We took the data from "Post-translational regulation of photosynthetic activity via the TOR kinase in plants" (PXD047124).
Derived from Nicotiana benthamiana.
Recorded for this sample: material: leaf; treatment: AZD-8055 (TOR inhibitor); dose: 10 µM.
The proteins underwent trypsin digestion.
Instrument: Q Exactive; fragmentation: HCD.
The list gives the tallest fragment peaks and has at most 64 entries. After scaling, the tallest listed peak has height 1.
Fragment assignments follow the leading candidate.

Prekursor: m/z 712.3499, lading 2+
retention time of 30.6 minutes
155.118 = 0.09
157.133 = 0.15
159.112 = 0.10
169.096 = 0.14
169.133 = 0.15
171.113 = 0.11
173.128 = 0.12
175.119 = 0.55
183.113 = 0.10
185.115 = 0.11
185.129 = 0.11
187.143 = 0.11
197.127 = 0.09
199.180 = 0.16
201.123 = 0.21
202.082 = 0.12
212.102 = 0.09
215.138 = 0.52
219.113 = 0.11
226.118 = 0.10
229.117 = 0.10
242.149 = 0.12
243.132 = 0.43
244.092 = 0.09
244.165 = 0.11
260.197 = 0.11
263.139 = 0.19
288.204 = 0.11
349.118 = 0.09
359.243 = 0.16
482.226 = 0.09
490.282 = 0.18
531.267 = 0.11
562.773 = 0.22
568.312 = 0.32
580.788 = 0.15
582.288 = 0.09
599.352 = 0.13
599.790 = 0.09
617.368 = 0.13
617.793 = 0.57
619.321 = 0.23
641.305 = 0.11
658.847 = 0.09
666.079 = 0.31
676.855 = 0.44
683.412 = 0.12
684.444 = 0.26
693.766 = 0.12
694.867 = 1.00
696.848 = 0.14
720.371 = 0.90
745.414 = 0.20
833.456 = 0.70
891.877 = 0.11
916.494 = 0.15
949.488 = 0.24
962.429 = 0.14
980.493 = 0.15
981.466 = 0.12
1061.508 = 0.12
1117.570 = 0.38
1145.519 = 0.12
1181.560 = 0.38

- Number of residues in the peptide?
  Its length is 12 residues.

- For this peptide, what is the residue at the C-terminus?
  Arginine, written R.

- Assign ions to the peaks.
  175.119 y1
288.204 y2
359.243 y3
490.282 y4
619.321 y5
720.371 y6
833.456 y7
980.493 y8
1181.560 y10
243.132 b2
916.494 y8-CH4SO
1117.570 y10-CH4SO
582.288 y10-H2O++
215.138 a2
349.118 internal-SNM(+15.99)

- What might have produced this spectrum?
  IESNM(+15.99)LTEMALR
Assignment confidence: 0.99

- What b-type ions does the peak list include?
  b2.